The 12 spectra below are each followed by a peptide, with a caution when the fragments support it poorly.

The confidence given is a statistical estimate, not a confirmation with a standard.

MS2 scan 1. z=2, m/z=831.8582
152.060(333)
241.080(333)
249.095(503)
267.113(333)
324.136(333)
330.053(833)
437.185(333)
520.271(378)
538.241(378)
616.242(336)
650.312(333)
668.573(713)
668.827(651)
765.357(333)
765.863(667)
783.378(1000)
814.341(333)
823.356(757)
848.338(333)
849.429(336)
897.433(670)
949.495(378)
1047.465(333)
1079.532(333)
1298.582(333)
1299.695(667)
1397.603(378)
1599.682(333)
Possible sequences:
#1 EHGYETVVMGAS[Phospho]FR [85%]
#2 EHGYET[Phospho]VVMGASFR [5%]
Error: +6.6 ppm | Residues whose order the peaks leave open: E1-H2, Y4-E5, T6-R14
Explained peaks, taking the likeliest candidate:
152.060(333) unassigned
241.080(333) unassigned
249.095(503) b2-H2O
267.113(333) b2
324.136(333) b3
330.053(833) unassigned
437.185(333) unassigned
520.271(378) unassigned
538.241(378) unassigned
616.242(336) b5
650.312(333) y6-H3PO4
668.573(713) unassigned
668.827(651) unassigned
765.357(333) unassigned
765.863(667) unassigned
783.378(1000) unassigned
814.341(333) unassigned
823.356(757) unassigned
848.338(333) unassigned
849.429(336) unassigned
897.433(670) unassigned
949.495(378) y9-H3PO4
1047.465(333) y9
1079.532(333) unassigned
1298.582(333) unassigned
1299.695(667) unassigned
1397.603(378) unassigned
1599.682(333) unassigned

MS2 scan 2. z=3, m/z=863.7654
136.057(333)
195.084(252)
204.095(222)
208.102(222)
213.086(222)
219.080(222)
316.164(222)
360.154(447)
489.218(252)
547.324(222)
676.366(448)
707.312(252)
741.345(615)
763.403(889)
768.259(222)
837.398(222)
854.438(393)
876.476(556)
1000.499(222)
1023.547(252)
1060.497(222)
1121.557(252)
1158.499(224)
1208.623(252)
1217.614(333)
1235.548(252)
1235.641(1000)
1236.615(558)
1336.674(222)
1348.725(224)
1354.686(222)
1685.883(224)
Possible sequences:
#1 IQQQQDIDNGTLPDFISETASIR [90%]
Error: +1.0 ppm | Residues whose order the peaks leave open: I1-D6, D8-T11, P13-D14, T19-R23
Explained peaks:
136.057(333) unassigned
195.084(252) unassigned
204.095(222) unassigned
208.102(222) unassigned
213.086(222) int. PD
219.080(222) unassigned
316.164(222) unassigned
360.154(447) unassigned
489.218(252) unassigned
547.324(222) y5
676.366(448) y6
707.312(252) unassigned
741.345(615) b6
763.403(889) y7
768.259(222) unassigned
837.398(222) b7-NH3
854.438(393) b7
876.476(556) y8
1000.499(222) unassigned
1023.547(252) y9
1060.497(222) unassigned
1121.557(252) y10-NH3
1158.499(224) unassigned
1208.623(252) unassigned
1217.614(333) y11-H2O
1235.548(252) unassigned
1235.641(1000) y11
1236.615(558) unassigned
1336.674(222) b12-H2O
1348.725(224) y12
1354.686(222) b12
1685.883(224) unassigned

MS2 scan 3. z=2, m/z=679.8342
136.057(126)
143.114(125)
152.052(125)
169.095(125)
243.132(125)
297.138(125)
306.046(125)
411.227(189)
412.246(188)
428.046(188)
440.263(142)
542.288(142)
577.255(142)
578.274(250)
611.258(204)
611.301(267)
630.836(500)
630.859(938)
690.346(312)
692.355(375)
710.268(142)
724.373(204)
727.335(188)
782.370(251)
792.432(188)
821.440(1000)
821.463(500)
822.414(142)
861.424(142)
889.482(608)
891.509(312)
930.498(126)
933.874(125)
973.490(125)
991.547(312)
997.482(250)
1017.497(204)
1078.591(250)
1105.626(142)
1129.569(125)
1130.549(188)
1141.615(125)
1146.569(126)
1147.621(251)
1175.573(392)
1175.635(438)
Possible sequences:
#1 IS[Phospho]SGLPIFAMSR [80%]
#2 ISS[Phospho]GLPIFAMSR [10%]
Explained peaks, taking the likeliest candidate:
136.057(126) unassigned
143.114(125) unassigned
152.052(125) unassigned
169.095(125) unassigned
243.132(125) unassigned
297.138(125) unassigned
306.046(125) unassigned
411.227(189) y7(2+)
412.246(188) unassigned
428.046(188) unassigned
440.263(142) unassigned
542.288(142) unassigned
577.255(142) unassigned
578.274(250) unassigned
611.258(204) unassigned
611.301(267) y5
630.836(500) precursor-H3PO4(2+)
630.859(938) unassigned
690.346(312) unassigned
692.355(375) unassigned
710.268(142) unassigned
724.373(204) y6
727.335(188) unassigned
782.370(251) unassigned
792.432(188) unassigned
821.440(1000) y7
821.463(500) unassigned
822.414(142) unassigned
861.424(142) unassigned
889.482(608) unassigned
891.509(312) unassigned
930.498(126) unassigned
933.874(125) unassigned
973.490(125) unassigned
991.547(312) y9
997.482(250) unassigned
1017.497(204) unassigned
1078.591(250) y10
1105.626(142) unassigned
1129.569(125) unassigned
1130.549(188) unassigned
1141.615(125) unassigned
1146.569(126) unassigned
1147.621(251) y11-H3PO4
1175.573(392) unassigned
1175.635(438) unassigned

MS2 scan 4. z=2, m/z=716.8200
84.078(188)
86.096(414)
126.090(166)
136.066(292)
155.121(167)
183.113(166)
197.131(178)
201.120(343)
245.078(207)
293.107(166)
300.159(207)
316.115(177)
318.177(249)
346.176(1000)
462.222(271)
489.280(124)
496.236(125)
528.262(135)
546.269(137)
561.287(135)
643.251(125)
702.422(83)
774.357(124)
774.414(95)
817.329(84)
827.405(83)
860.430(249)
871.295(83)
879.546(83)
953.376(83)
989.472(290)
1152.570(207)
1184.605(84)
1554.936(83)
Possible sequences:
#1 S[Phospho]LYEADLVDEAK [90%]
Error: +5.9 ppm | Residues whose order the peaks leave open: S1-Y3, A5-L7, D9-K12
Explained peaks:
84.078(188) unassigned
86.096(414) imm L/I
126.090(166) unassigned
136.066(292) unassigned
155.121(167) unassigned
183.113(166) b2-H3PO4
197.131(178) unassigned
201.120(343) y2-NH3
245.078(207) int. DE
293.107(166) unassigned
300.159(207) unassigned
316.115(177) int. EAD
318.177(249) unassigned
346.176(1000) b3-H3PO4
462.222(271) y4
489.280(124) unassigned
496.236(125) unassigned
528.262(135) unassigned
546.269(137) unassigned
561.287(135) y5
643.251(125) unassigned
702.422(83) unassigned
774.357(124) b7-H3PO4
774.414(95) unassigned
817.329(84) unassigned
827.405(83) unassigned
860.430(249) y8
871.295(83) unassigned
879.546(83) unassigned
953.376(83) unassigned
989.472(290) y9
1152.570(207) unassigned
1184.605(84) unassigned
1554.936(83) unassigned

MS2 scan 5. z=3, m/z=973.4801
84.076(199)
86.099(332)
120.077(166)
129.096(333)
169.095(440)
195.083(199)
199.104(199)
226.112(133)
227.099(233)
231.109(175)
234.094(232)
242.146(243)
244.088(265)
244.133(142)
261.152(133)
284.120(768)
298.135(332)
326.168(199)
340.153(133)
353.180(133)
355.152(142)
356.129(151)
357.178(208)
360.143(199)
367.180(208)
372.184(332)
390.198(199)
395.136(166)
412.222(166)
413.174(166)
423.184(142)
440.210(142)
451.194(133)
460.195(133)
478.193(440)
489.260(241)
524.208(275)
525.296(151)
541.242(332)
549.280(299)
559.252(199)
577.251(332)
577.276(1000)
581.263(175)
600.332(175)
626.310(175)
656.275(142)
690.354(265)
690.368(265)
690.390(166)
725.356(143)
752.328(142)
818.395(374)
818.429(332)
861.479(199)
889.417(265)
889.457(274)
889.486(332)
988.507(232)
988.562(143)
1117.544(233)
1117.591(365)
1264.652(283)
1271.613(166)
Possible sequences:
#1 HGGPEVLQAVEFTPADPAENEIQVENK [90%]
Error: +3.1 ppm | Residues whose order the peaks leave open: H1-V6, T13-Q23, N26-K27
Explained peaks:
84.076(199) unassigned
86.099(332) imm L/I
120.077(166) unassigned
129.096(333) unassigned
169.095(440) unassigned
195.083(199) unassigned
199.104(199) unassigned
226.112(133) unassigned
227.099(233) unassigned
231.109(175) unassigned
234.094(232) b3-H2O
242.146(243) unassigned
244.088(265) unassigned
244.133(142) y2-NH3
261.152(133) y2
284.120(768) unassigned
298.135(332) unassigned
326.168(199) int. PEV
340.153(133) unassigned
353.180(133) unassigned
355.152(142) unassigned
356.129(151) unassigned
357.178(208) int. NEI
360.143(199) unassigned
367.180(208) unassigned
372.184(332) y3-H2O
390.198(199) y3
395.136(166) unassigned
412.222(166) unassigned
413.174(166) unassigned
423.184(142) unassigned
440.210(142) unassigned
451.194(133) unassigned
460.195(133) b5-H2O
478.193(440) unassigned
489.260(241) y4
524.208(275) unassigned
525.296(151) unassigned
541.242(332) unassigned
549.280(299) a6
559.252(199) b6-H2O
577.251(332) unassigned
577.276(1000) b6
581.263(175) unassigned
600.332(175) unassigned
626.310(175) unassigned
656.275(142) unassigned
690.354(265) b7
690.368(265) unassigned
690.390(166) unassigned
725.356(143) unassigned
752.328(142) unassigned
818.395(374) unassigned
818.429(332) b8
861.479(199) unassigned
889.417(265) unassigned
889.457(274) b9
889.486(332) unassigned
988.507(232) b10
988.562(143) unassigned
1117.544(233) b11
1117.591(365) unassigned
1264.652(283) b12
1271.613(166) unassigned

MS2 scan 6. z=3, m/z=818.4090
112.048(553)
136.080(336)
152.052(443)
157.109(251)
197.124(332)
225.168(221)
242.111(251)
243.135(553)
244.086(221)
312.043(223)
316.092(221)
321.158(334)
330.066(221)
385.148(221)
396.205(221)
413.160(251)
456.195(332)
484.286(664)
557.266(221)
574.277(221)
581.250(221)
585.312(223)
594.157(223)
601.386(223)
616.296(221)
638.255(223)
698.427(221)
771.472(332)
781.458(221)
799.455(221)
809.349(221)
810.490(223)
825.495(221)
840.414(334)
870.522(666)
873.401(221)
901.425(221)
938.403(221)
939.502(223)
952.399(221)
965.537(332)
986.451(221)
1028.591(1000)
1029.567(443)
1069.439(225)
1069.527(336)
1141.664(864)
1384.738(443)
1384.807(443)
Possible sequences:
#1 RIVDTLTASALNEPS[Phospho]AM[Oxidation]AAALEL [90%]
Error: +5.3 ppm | Residues whose order the peaks leave open: R1-D4, T5-L6, A8-A10, N12-E13, P14-L23
Explained peaks:
112.048(553) unassigned
136.080(336) unassigned
152.052(443) unassigned
157.109(251) unassigned
197.124(332) unassigned
225.168(221) unassigned
242.111(251) unassigned
243.135(553) y2-H2O
244.086(221) unassigned
312.043(223) unassigned
316.092(221) unassigned
321.158(334) unassigned
330.066(221) unassigned
385.148(221) unassigned
396.205(221) unassigned
413.160(251) unassigned
456.195(332) unassigned
484.286(664) b4
557.266(221) unassigned
574.277(221) unassigned
581.250(221) unassigned
585.312(223) unassigned
594.157(223) unassigned
601.386(223) unassigned
616.296(221) unassigned
638.255(223) unassigned
698.427(221) b6
771.472(332) a7
781.458(221) b7-H2O
799.455(221) b7
809.349(221) unassigned
810.490(223) unassigned
825.495(221) unassigned
840.414(334) unassigned
870.522(666) unassigned
873.401(221) unassigned
901.425(221) unassigned
938.403(221) unassigned
939.502(223) unassigned
952.399(221) unassigned
965.537(332) unassigned
986.451(221) unassigned
1028.591(1000) b10
1029.567(443) unassigned
1069.439(225) unassigned
1069.527(336) unassigned
1141.664(864) b11
1384.738(443) b13
1384.807(443) unassigned

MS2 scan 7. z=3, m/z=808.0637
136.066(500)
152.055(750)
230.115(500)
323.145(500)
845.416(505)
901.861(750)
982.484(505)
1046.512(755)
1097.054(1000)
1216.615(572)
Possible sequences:
#1 TQTQLQQQHLENQINNNSQR [60%]
Explained peaks:
136.066(500) unassigned
152.055(750) unassigned
230.115(500) b2
323.145(500) unassigned
845.416(505) y7
901.861(750) unassigned
982.484(505) y16(2+)
1046.512(755) y17(2+)
1097.054(1000) y18(2+)
1216.615(572) unassigned

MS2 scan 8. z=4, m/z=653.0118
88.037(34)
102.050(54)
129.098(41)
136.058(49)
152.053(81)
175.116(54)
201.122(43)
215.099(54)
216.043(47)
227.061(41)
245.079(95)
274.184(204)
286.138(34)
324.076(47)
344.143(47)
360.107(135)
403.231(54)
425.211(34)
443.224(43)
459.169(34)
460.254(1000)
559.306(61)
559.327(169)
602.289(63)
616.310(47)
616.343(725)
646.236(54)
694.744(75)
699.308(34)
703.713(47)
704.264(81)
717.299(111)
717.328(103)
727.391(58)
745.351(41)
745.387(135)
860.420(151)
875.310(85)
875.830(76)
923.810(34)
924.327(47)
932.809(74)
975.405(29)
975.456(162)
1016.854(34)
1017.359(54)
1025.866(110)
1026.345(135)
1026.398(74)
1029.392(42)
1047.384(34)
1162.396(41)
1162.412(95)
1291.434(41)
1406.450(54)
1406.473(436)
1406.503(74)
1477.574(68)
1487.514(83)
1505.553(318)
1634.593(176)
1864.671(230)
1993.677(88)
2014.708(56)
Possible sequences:
#1 SKRDDDSY[Phospho]DEDVEDDEGVGEVR [95%]
Error: +3.6 ppm | Residues whose order the peaks leave open: S1-D5, S7-Y8
Explained peaks:
88.037(34) unassigned
102.050(54) unassigned
129.098(41) unassigned
136.058(49) unassigned
152.053(81) unassigned
175.116(54) y1
201.122(43) unassigned
215.099(54) unassigned
216.043(47) imm Y(ph)
227.061(41) unassigned
245.079(95) int. DE
274.184(204) y2
286.138(34) unassigned
324.076(47) unassigned
344.143(47) unassigned
360.107(135) int. DED
403.231(54) y3
425.211(34) unassigned
443.224(43) y4-NH3
459.169(34) unassigned
460.254(1000) y4
559.306(61) unassigned
559.327(169) y5
602.289(63) b5
616.310(47) unassigned
616.343(725) y6
646.236(54) b10(2+)
694.744(75) b11-H2O(2+)
699.308(34) b6-H2O
703.713(47) unassigned
704.264(81) unassigned
717.299(111) unassigned
717.328(103) b6
727.391(58) unassigned
745.351(41) unassigned
745.387(135) y7
860.420(151) y8
875.310(85) b14(2+)
875.830(76) unassigned
923.810(34) b15-H2O(2+)
924.327(47) b15-NH3(2+)
932.809(74) b15(2+)
975.405(29) unassigned
975.456(162) y9
1016.854(34) b17-H2O(2+)
1017.359(54) b17-NH3(2+)
1025.866(110) b17(2+)
1026.345(135) unassigned
1026.398(74) unassigned
1029.392(42) unassigned
1047.384(34) b8
1162.396(41) unassigned
1162.412(95) b9
1291.434(41) b10
1406.450(54) unassigned
1406.473(436) b11
1406.503(74) unassigned
1477.574(68) unassigned
1487.514(83) b12-H2O
1505.553(318) b12
1634.593(176) b13
1864.671(230) b15
1993.677(88) b16
2014.708(56) unassigned

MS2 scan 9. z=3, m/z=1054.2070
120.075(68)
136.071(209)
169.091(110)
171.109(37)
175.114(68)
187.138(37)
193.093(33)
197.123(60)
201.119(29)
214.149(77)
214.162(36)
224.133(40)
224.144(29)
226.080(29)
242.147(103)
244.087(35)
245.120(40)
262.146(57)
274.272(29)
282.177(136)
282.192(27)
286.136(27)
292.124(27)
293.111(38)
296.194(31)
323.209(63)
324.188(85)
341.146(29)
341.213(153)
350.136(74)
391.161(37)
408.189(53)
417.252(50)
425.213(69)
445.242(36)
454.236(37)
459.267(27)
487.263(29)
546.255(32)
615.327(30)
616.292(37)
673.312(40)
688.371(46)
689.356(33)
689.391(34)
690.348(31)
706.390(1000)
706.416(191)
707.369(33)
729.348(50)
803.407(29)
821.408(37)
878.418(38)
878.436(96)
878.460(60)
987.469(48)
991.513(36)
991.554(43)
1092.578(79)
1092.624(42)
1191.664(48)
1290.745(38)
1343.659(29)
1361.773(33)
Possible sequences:
#1 QLVYEGLDSLNEFGYAAVVTLGDPALYSR [90%]
Error: +7.2 ppm | Residues whose order the peaks leave open: Q1-L2, Y4-G6, L7-V19, P24-L26, S28-R29
Explained peaks:
120.075(68) unassigned
136.071(209) unassigned
169.091(110) unassigned
171.109(37) unassigned
175.114(68) unassigned
187.138(37) unassigned
193.093(33) unassigned
197.123(60) unassigned
201.119(29) unassigned
214.149(77) unassigned
214.162(36) unassigned
224.133(40) unassigned
224.144(29) b2-H2O
226.080(29) unassigned
242.147(103) b2
244.087(35) unassigned
245.120(40) y2-NH3
262.146(57) y2
274.272(29) unassigned
282.177(136) unassigned
282.192(27) unassigned
286.136(27) int. GLD
292.124(27) unassigned
293.111(38) int. YE
296.194(31) unassigned
323.209(63) b3-H2O
324.188(85) b3-NH3
341.146(29) int. GDPA
341.213(153) b3
350.136(74) unassigned
391.161(37) int. NEF
408.189(53) y3-NH3
417.252(50) unassigned
425.213(69) y3
445.242(36) int. PALY
454.236(37) unassigned
459.267(27) unassigned
487.263(29) b4-NH3
546.255(32) unassigned
615.327(30) unassigned
616.292(37) b5-NH3
673.312(40) b6-NH3
688.371(46) y6-H2O
689.356(33) y6-NH3
689.391(34) unassigned
690.348(31) b6
706.390(1000) y6
706.416(191) unassigned
707.369(33) unassigned
729.348(50) unassigned
803.407(29) y7-H2O
821.408(37) y7
878.418(38) unassigned
878.436(96) y8
878.460(60) unassigned
987.469(48) b9-H2O
991.513(36) y9
991.554(43) unassigned
1092.578(79) y10
1092.624(42) unassigned
1191.664(48) unassigned
1290.745(38) unassigned
1343.659(29) b12-H2O
1361.773(33) unassigned

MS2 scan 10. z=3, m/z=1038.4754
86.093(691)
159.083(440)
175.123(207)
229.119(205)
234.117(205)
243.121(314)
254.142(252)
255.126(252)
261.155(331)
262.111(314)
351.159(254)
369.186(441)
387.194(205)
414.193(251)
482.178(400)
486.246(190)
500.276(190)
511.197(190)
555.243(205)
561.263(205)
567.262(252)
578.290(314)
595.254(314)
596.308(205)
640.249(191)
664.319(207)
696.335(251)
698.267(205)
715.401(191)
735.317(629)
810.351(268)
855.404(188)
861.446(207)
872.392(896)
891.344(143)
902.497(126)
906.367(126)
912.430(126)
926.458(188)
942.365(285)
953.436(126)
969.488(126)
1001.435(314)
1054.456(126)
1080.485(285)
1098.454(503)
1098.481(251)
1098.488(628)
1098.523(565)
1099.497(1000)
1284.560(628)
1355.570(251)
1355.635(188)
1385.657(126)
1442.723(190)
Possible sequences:
#1 LGGGELNFS[Phospho]SDIDLIFAWPEHGC[Carbamidomethyl]TQGGR [50%]
#2 LGGGELNFSS[Phospho]DIDLIFAWPEHGC[Carbamidomethyl]TQGGR [40%]
Explained peaks, taking the likeliest candidate:
86.093(691) unassigned
159.083(440) unassigned
175.123(207) unassigned
229.119(205) unassigned
234.117(205) unassigned
243.121(314) unassigned
254.142(252) unassigned
255.126(252) unassigned
261.155(331) unassigned
262.111(314) unassigned
351.159(254) unassigned
369.186(441) unassigned
387.194(205) unassigned
414.193(251) b5
482.178(400) unassigned
486.246(190) unassigned
500.276(190) unassigned
511.197(190) unassigned
555.243(205) unassigned
561.263(205) unassigned
567.262(252) unassigned
578.290(314) unassigned
595.254(314) unassigned
596.308(205) unassigned
640.249(191) unassigned
664.319(207) unassigned
696.335(251) unassigned
698.267(205) unassigned
715.401(191) unassigned
735.317(629) y7
810.351(268) unassigned
855.404(188) unassigned
861.446(207) unassigned
872.392(896) y8
891.344(143) unassigned
902.497(126) unassigned
906.367(126) unassigned
912.430(126) unassigned
926.458(188) unassigned
942.365(285) unassigned
953.436(126) unassigned
969.488(126) unassigned
1001.435(314) y9
1054.456(126) unassigned
1080.485(285) y10-H2O
1098.454(503) unassigned
1098.481(251) y10
1098.488(628) unassigned
1098.523(565) unassigned
1099.497(1000) unassigned
1284.560(628) y11
1355.570(251) y12
1355.635(188) unassigned
1385.657(126) unassigned
1442.723(190) unassigned

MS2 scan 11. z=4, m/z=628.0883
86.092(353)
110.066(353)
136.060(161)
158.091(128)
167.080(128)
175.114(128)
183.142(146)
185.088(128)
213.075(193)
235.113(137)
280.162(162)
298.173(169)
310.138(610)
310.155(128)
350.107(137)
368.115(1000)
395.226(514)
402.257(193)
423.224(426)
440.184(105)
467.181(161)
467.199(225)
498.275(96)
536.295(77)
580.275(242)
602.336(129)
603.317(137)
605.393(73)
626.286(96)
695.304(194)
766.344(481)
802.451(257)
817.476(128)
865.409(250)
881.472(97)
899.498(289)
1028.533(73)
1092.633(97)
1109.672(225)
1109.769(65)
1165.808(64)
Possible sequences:
#1 DDHVLDAVLPPDIPIPSIAEVQR [90%]
Error: +0.7 ppm | Residues whose order the peaks leave open: D1-H3, L9-I15, S17-I18, A19-R23
Explained peaks:
86.092(353) unassigned
110.066(353) unassigned
136.060(161) unassigned
158.091(128) y1-NH3
167.080(128) unassigned
175.114(128) unassigned
183.142(146) unassigned
185.088(128) unassigned
213.075(193) unassigned
235.113(137) unassigned
280.162(162) unassigned
298.173(169) unassigned
310.138(610) unassigned
310.155(128) unassigned
350.107(137) b3-H2O
368.115(1000) b3
395.226(514) unassigned
402.257(193) unassigned
423.224(426) int. LPPD
440.184(105) unassigned
467.181(161) b4
467.199(225) unassigned
498.275(96) y9-NH3(2+)
536.295(77) unassigned
580.275(242) b5
602.336(129) y5
603.317(137) unassigned
605.393(73) unassigned
626.286(96) unassigned
695.304(194) b6
766.344(481) b7
802.451(257) y7
817.476(128) unassigned
865.409(250) b8
881.472(97) y8-H2O
899.498(289) y8
1028.533(73) unassigned
1092.633(97) unassigned
1109.672(225) unassigned
1109.769(65) unassigned
1165.808(64) unassigned

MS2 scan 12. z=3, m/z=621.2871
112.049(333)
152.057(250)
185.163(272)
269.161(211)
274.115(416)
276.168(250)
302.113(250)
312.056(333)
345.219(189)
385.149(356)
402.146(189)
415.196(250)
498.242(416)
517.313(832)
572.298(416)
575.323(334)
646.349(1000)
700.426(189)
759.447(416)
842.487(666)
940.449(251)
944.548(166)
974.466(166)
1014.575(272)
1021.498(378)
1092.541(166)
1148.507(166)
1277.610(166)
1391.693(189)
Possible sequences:
#1 EAEYKDWT[Phospho]IEQITR [70%]
#2 EAEY[Phospho]KDWTIEQITR [20%]
Explained peaks, taking the likeliest candidate:
112.049(333) unassigned
152.057(250) unassigned
185.163(272) unassigned
269.161(211) unassigned
274.115(416) unassigned
276.168(250) y2
302.113(250) int. DW
312.056(333) unassigned
345.219(189) unassigned
385.149(356) unassigned
402.146(189) unassigned
415.196(250) unassigned
498.242(416) unassigned
517.313(832) y4
572.298(416) y9-H3PO4(2+)
575.323(334) unassigned
646.349(1000) y5
700.426(189) unassigned
759.447(416) y6
842.487(666) y7-H3PO4
940.449(251) y7
944.548(166) unassigned
974.466(166) unassigned
1014.575(272) unassigned
1021.498(378) unassigned
1092.541(166) unassigned
1148.507(166) unassigned
1277.610(166) unassigned
1391.693(189) unassigned

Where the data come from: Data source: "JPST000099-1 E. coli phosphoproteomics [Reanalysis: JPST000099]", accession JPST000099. The specimen is from Escherichia coli. The peptides come from proteins digested with trypsin. MS instrument: TripleTOF 5600.